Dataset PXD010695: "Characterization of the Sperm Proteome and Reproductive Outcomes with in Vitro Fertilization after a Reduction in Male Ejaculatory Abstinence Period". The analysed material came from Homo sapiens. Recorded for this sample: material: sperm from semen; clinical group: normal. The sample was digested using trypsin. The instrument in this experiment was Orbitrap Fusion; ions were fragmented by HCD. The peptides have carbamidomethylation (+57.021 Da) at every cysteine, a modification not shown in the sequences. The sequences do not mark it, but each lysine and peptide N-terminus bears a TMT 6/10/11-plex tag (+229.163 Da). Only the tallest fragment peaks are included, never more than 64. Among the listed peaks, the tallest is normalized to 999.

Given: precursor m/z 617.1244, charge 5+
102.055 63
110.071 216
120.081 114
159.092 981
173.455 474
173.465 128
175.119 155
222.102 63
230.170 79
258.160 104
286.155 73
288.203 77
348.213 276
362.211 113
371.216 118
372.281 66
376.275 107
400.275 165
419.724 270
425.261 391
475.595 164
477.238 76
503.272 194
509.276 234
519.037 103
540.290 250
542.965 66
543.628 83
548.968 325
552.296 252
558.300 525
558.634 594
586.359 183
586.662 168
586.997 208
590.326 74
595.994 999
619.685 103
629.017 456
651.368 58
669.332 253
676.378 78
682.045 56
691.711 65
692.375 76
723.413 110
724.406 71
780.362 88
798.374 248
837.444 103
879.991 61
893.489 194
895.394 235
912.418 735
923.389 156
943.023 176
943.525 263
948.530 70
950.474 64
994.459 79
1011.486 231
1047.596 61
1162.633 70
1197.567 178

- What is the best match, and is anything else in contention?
  - GIWHN(deam)DNKTFLVWVNEEDHLR	95%

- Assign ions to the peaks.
  102.06: immonium E
110.07: immonium H
120.08: immonium F
159.09: immonium W
175.12: y1
230.17: tag ion
258.16: int. VW-CO
286.16: int. VW
288.20: y2
362.21: b4 2+
372.28: a2
400.28: b2
419.72: b5 2+
425.26: y3
475.60: b8 3+
477.24: b6 2+
509.28: b9 3+
540.29: y4
558.30: b10 3+
558.63: b10 3+ isotope
586.36: b3
595.99: b11 3+
629.02: b12 3+
669.33: y5
723.41: b4
780.36: y6-H2O
798.37: y6
893.49: b11 2+
895.39: y7-NH3
912.42: y7
943.02: b12 2+
943.53: b12 2+ isotope
994.46: y8-NH3
1011.49: y8
1197.57: y9

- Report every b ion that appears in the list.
  b2, b3, b4, b5, b6, b8, b9, b10, b11 and b12.